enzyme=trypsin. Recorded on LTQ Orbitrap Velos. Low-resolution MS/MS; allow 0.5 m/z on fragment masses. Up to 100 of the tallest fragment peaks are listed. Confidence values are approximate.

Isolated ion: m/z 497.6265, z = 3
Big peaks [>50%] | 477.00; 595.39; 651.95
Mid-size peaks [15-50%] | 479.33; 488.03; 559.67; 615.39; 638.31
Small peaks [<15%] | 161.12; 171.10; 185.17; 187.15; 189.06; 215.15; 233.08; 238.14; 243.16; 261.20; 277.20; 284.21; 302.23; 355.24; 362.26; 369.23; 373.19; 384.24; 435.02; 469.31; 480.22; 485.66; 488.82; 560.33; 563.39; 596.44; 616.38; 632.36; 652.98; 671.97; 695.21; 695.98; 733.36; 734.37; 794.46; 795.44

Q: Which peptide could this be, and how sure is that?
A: TSIAIDTIINQK(+8.01)R(+10.01) (secure)

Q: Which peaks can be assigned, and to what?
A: 185.17 = y1+; 189.06 = b2+; 284.21 = b3-H2O+; 302.23 = b3+; 373.19 = b4+; 435.02 = y11+++; 559.67 = y9++; 563.39 = y4+; 595.39 = y10++; 651.95 = y11++; 695.21 = y12++